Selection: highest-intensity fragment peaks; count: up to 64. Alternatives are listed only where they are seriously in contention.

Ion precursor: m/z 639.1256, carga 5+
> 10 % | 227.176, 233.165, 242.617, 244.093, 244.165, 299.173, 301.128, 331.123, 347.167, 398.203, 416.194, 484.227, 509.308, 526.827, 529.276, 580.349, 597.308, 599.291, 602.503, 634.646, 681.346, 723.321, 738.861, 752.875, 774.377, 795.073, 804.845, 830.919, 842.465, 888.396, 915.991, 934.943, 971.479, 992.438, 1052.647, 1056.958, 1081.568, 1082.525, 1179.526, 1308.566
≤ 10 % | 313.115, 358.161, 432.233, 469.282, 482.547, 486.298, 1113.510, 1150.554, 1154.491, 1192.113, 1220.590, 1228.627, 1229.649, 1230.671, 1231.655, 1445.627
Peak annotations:
509.308 y4
580.349 y5
915.991 y16-H2O(2+)
971.479 b10
1081.568 y10
1082.525 b11-H2O
1228.627 b12
Rank 1: ALPGGGFIEEEKDELLQHFSATNQASKFK
Assignment confidence: 60%
Lower-ranked matches: -
Observed mass: 3190.592 Da

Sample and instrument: Source species: Mus musculus. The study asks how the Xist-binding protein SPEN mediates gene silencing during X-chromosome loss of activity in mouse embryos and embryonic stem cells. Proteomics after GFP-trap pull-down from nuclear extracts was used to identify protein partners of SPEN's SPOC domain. Sample details: material: nuclear extract; extract: GFP-trap immunoprecipitate. Enzyme: trypsin. Instrument: Q Exactive HF-X (fragmentation by HCD).